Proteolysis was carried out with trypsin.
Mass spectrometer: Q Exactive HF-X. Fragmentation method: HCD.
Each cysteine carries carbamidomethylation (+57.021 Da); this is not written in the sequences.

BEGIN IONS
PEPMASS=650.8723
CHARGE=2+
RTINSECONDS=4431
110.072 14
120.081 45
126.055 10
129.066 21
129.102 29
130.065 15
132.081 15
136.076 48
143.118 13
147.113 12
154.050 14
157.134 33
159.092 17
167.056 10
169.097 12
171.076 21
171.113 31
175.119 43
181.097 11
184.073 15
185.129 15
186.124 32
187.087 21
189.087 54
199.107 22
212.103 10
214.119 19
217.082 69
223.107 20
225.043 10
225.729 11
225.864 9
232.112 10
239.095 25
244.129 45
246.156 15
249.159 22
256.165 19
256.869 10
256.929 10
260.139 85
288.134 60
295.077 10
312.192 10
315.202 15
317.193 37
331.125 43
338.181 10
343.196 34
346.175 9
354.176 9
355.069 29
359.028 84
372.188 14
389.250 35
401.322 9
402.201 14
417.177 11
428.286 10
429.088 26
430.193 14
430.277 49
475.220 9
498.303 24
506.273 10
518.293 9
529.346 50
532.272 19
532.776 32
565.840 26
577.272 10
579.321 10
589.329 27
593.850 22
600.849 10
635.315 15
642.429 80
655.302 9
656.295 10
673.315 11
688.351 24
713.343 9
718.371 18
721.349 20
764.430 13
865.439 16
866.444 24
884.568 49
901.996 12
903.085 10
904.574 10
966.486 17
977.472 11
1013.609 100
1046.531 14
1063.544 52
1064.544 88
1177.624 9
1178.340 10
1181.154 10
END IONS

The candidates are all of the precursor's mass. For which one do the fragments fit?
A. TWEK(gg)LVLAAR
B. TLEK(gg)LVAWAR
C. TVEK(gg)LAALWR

Answer: A
Looking at matched b and y ions, we get 10 for A, 2 for B and 2 for C.

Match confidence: firm
Assigned peaks: W immonium at 159.092, y1 at 175.119, y2 at 246.156, int(LAA) at 256.165, a2 at 260.139, b2 at 288.134, y3 at 317.193, b3 at 417.177, y4 at 430.277, y8-H2O 2+ at 498.303, y5 at 529.346, y6 at 642.429, y7 at 884.568, y8 at 1013.609